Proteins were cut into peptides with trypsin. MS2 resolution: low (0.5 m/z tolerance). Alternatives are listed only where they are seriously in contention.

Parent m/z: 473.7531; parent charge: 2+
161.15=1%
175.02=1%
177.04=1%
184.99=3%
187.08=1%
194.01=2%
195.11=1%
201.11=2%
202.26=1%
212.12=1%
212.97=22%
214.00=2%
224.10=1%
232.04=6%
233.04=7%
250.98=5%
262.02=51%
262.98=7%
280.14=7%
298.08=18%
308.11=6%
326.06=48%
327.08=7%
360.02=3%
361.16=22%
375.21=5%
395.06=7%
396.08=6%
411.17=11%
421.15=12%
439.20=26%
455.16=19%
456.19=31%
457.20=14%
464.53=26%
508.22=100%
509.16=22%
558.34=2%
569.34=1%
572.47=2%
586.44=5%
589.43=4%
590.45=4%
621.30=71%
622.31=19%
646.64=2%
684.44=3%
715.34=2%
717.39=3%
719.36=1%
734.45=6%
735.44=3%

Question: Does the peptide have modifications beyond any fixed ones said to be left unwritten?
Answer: Yes. To be listed: an acetaldehyde adduct on the N-terminus.

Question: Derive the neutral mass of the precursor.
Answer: 945.492 Da. Working: subtract the proton mass 1.00728 from the m/z, then multiply by 2.

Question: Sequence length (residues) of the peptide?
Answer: Residues: 8.

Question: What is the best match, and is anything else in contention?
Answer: (+26)-EGLLFEGR [very likely]

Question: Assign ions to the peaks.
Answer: 184.99 a2, 212.97 b2, 232.04 y2, 298.08 a3, 308.11 b3-18, 326.06 b3, 361.16 y3, 411.17 a4, 421.15 b4-18, 439.20 b4, 464.53 p-18^2+, 508.22 y4, 509.16 y4 13C, 621.30 y5, 622.31 y5 13C, 715.34 b6, 717.39 y6-17, 734.45 y6, 735.44 y6 13C

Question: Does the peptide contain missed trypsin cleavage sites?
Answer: No, none.

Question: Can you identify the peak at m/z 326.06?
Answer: Identity of m/z 326.06: b3 - the first 3 residues (EGL), charge 1+.